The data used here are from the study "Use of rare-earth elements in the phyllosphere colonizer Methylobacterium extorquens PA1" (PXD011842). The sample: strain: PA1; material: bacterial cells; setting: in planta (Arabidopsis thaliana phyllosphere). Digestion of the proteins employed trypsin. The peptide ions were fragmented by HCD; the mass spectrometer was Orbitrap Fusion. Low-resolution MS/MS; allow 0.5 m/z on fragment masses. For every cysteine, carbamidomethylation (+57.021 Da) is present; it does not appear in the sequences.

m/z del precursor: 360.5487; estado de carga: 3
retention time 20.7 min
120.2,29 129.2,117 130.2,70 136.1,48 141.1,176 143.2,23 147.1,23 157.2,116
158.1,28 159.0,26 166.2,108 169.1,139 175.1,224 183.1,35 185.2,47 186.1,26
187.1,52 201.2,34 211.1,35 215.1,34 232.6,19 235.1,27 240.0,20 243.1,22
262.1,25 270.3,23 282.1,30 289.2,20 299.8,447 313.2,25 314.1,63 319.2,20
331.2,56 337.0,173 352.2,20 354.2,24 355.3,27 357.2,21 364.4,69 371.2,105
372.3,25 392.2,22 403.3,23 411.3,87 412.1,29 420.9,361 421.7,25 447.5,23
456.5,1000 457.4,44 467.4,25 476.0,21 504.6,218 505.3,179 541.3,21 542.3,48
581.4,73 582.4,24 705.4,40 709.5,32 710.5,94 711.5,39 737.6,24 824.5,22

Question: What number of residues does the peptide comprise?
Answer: 10 residues.

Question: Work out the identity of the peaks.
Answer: 175.1 (y1 +R), 371.2 (y3 +PV), 299.8 (y5^2 +AR), 364.4 (y6^2 +E), 420.9 (y7^2 +L), 456.5 (y8^2 +A), 504.6 (y9^2 +P), 337.0 (y9^3), 169.1 (b2 +AP), 157.2 (y1-H2O), 141.1 (a2), 372.3 (y3 iso1)

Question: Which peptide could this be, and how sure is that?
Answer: APALEARPVR
Estimated confidence: very strong
Lower-ranked matches: none

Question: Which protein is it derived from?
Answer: Alpha-2-macroglobulin family protein (KEC54_08140, A0AAX3WL24), residues 1584 to 1593.